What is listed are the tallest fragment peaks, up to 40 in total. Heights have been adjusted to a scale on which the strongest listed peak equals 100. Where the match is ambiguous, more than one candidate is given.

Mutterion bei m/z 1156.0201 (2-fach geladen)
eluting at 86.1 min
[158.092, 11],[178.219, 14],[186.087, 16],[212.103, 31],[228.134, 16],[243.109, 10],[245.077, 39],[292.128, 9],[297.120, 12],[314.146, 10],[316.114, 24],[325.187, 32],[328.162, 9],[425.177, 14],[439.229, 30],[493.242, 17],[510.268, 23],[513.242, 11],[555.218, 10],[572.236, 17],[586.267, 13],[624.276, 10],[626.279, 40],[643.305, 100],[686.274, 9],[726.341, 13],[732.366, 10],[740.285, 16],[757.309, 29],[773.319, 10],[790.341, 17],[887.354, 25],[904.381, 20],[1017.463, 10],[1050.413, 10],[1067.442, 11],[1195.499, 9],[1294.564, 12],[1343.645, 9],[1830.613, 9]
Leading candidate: DEAQQNAFYQVLNM(ox)PNLNAD
Probability correct: 99%
Mods: oxidation on M14; Formula: C98H147N27O36S; Monoisotopic mass: 2310.0223 Da; Mass error: +1.5 ppm; Intensity explained: 83%; Bonds covered: 11 of 19; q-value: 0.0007; Source protein: Immunoglobulin G-binding protein A (spa, P38507); Organism: Staphylococcus aureus; Residues whose order the peaks leave open: D1-E2, L12-N13, P15-D20
Identified fragments:
mz,ion
158.092,internal NA-CO
186.087,internal NA
212.103,internal PN
228.134,internal QV
243.109,internal QN
245.077,b(2)
292.128,internal YQ
314.146,internal QNA
316.114,b(3)
325.187,internal PNL
328.162,internal AQQ
439.229,internal PNLN
510.268,internal PNLNA
572.236,b(5)
626.279,y(6)-NH3
643.305,y(6)
686.274,b(6)
726.341,y(7)-CH4SO
740.285,b(7)-NH3
757.309,b(7)
773.319,y(7)-NH3
790.341,y(7)
887.354,b(8)-NH3
904.381,b(8)
1017.463,y(9)
1050.413,b(9)-NH3
1067.442,b(9)
1195.499,b(10)
1294.564,b(11)

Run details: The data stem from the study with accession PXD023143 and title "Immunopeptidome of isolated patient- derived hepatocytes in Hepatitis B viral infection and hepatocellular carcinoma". The specimen is from Homo sapiens. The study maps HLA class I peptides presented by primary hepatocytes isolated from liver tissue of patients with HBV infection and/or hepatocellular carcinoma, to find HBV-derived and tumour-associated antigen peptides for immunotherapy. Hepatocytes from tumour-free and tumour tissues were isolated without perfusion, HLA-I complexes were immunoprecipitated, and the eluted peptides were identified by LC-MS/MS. Sample conditions: extract: HLA-I bound peptides (immunoprecipitation). Protease digestion: not performed. Note that the data were acquired on Orbitrap Fusion Lumos with HCD fragmentation.